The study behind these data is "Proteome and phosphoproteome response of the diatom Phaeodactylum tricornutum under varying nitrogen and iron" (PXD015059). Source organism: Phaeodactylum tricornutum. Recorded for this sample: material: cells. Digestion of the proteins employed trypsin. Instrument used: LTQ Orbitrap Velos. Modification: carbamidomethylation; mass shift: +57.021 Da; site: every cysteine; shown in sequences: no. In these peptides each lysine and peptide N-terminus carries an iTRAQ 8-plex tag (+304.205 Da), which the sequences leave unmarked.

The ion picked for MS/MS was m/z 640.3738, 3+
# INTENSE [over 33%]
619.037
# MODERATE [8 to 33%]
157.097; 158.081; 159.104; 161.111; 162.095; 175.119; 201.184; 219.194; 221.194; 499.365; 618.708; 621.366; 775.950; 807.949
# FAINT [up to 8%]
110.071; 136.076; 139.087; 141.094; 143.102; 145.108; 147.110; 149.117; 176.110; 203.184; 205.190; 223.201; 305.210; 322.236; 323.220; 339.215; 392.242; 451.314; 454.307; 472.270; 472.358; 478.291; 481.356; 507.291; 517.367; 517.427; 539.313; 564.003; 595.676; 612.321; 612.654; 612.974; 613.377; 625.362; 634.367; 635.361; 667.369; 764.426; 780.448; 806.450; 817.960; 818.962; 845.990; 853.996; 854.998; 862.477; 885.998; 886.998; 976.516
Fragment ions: y1 at 175.119 | cleaved tag at 305.210 | b1 at 392.242 | b2 at 539.313 | precursor-CH4SO^3 at 619.037 | precursor-H2O^3 at 634.367 | b3 at 667.369 | y10^2 at 764.426 | b4 at 780.448
Likeliest peptide: SFQLM[+15.9949]GQKVTR (confidence 90%)
Modifications: oxidation on M5; Precursor mass error: +4.0 ppm; Matched intensity: 28%; Bonds covered: 5 of 10; Protein: Methyltransferase domain-containing protein (PTTT1_LOCUS41495, A0A8J9SFU0); Position in protein: 260-270; Precursor neutral mass: 1918.100 Da; Order not shown by the fragments: M5-T10